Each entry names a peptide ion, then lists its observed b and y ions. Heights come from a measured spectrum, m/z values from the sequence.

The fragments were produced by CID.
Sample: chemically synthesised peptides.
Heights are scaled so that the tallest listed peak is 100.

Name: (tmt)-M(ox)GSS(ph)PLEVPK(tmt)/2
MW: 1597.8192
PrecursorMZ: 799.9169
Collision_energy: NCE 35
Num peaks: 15
376.276 14 y1
377.206 6 b1
434.227 1 b2
473.328 81 y2
521.259 2 b3
572.397 39 y3
688.257 7 b4
701.440 20 y4
785.310 2 b5
898.394 6 b6
911.576 100 y6
1027.437 21 b7
1126.505 39 b8
1222.628 4 y9
1223.558 2 b9

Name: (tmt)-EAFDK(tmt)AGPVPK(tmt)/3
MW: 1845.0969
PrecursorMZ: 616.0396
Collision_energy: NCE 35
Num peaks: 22
359.213 9 b1
376.276 5 y1
430.250 6 b2
473.328 75 y2
525.305 21 b5^2
560.824 24 b6^2
572.397 2 y3
577.318 100 b3
589.335 33 b7^2
635.400 5 y8^2
637.861 11 b8^2
669.450 13 y4
687.395 49 b9^2
692.345 69 b4
708.934 11 y9^2
726.471 17 y5
735.922 1 b10^2
744.453 24 y10^2
797.508 7 y6
1120.640 1 b6
1177.662 2 b7
1373.783 4 b9

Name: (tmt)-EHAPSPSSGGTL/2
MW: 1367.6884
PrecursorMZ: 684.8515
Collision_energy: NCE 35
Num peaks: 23
359.213 6 b1
424.727 3 b6^2
434.225 5 y5
468.243 11 b7^2
496.272 30 b2
505.749 1 y11^2
511.759 9 b8^2
521.257 1 y6
540.270 15 b9^2
567.309 84 b3
568.780 54 b10^2
618.309 58 y7
619.304 100 b11^2
664.362 5 b4
705.341 4 y8
751.394 63 b5
802.394 46 y9
873.431 15 y10
935.478 13 b7
1010.490 3 y11
1022.510 3 b8
1079.532 3 b9
1136.553 4 b10

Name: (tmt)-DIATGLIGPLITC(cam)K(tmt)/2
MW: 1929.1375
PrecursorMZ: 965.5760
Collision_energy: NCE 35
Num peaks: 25
345.197 12 b1
376.276 5 y1
458.281 12 b2
529.318 14 b3
536.306 10 y2
630.366 10 b4
637.354 29 y3
687.387 24 b5
750.438 11 y4
800.472 59 b6
863.522 2 y5
913.556 72 b7
960.575 3 y6
970.577 10 b8
1017.596 100 y7
1130.681 38 y8
1180.714 6 b10
1243.765 8 y9
1293.798 11 b11
1300.786 19 y10
1394.846 3 b12
1401.834 16 y11
1472.871 13 y12
1554.876 2 b13
1585.955 6 y13

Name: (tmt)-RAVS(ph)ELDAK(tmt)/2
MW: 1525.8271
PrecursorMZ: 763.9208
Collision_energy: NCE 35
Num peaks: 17
376.276 12 y1
386.271 10 b1
447.313 82 y2
457.308 3 b2
556.377 10 b3
562.340 9 y3
576.287 100 b8^2
675.424 15 y4
723.375 39 b4
804.466 14 y5
852.418 3 b5
965.502 4 b6
971.465 7 y6
1070.533 2 y7
1080.529 44 b7
1141.570 5 y8
1151.566 6 b8

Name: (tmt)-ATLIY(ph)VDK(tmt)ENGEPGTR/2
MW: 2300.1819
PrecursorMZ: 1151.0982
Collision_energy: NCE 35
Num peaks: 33
402.255 6 b2
430.241 50 y4
515.339 15 b3
559.283 2 y5
608.828 3 y9^2
616.305 8 y6
628.423 17 b4
730.348 17 y7
786.428 2 b9^2
837.390 2 y12^2
843.449 3 b10^2
859.390 8 y8
871.453 11 b5
893.932 1 y13^2
936.481 10 b12^2
950.474 1 y14^2
970.521 10 b6
985.008 1 b13^2
1000.998 12 y15^2
1013.519 2 b14^2
1064.042 9 b15^2
1085.548 100 b7
1216.648 91 y9
1331.675 10 y10
1430.744 7 y11
1442.806 5 b8
1571.849 10 b9
1673.773 6 y12
1685.892 4 b10
1742.913 1 b11
1786.857 3 y13
1871.956 26 b12
1899.942 2 y14

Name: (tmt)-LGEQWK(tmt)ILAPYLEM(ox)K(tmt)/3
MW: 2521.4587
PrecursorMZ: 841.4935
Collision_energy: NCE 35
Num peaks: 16
513.281 2 y6^2
529.318 2 b3
600.861 15 b6^2
652.354 2 y3
657.377 27 b4
713.945 38 b8^2
749.463 100 b9^2
797.990 2 b10^2
879.521 8 b11^2
936.063 8 b12^2
1000.585 8 b13^2
1025.554 25 y6
1090.613 5 y14^2
1096.591 8 y7
1209.675 5 y8
1497.919 5 b9

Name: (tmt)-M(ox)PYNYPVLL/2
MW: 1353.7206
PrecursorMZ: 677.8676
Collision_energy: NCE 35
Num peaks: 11
245.186 16 y2
377.206 6 b1
441.307 52 y4
474.258 26 b2
604.370 13 y5
637.322 6 b3
718.413 3 y6
751.365 13 b4
914.428 100 b5
978.529 6 y8
1110.549 61 b7

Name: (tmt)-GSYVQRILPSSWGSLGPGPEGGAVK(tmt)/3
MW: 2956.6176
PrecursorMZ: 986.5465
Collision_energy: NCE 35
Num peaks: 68
374.224 4 b2
376.276 41 y1
443.763 10 y7^2
460.761 11 b6^2
472.274 4 y8^2
475.344 19 y2
517.303 2 b7^2
520.801 35 y9^2
537.287 6 b3
546.381 14 y3
549.311 31 y10^2
573.845 22 b8^2
603.403 23 y4
605.853 5 y11^2
622.372 4 b9^2
636.355 5 b4
649.369 6 y12^2
660.424 64 y5
665.888 1 b10^2
677.880 7 y13^2
709.404 16 b11^2
764.414 6 b5
770.920 2 y14^2
789.467 7 y6
802.443 16 b12^2
814.436 2 y15^2
830.954 28 b13^2
857.952 8 y16^2
874.470 41 b14^2
886.520 53 y7
906.478 47 y17^2
920.515 16 b6
931.012 73 b15^2
943.541 33 y8
959.523 100 b16^2
963.020 13 y18^2
1008.049 10 b17^2
1019.562 6 y19^2
1033.599 11 b7
1036.560 45 b18^2
1040.594 83 y9
1097.615 88 y10
1146.683 76 b8
1149.608 69 b20^2
1161.642 11 y21^2
1178.118 7 b21^2
1206.629 20 b22^2
1210.699 14 y11
1211.176 13 y22^2
1242.148 37 b23^2
1243.736 10 b9
1291.682 36 b24^2
1292.708 30 y23^2
1297.731 13 y12
1330.768 8 b10
1336.224 17 y24^2
1354.753 22 y13
1417.800 10 b11
1540.832 4 y14
1603.879 7 b12
1627.864 6 y15
1660.901 6 b13
1714.896 2 y16
1747.933 10 b14
1811.949 7 y17
1861.017 24 b15
1918.038 29 b16
1925.033 4 y18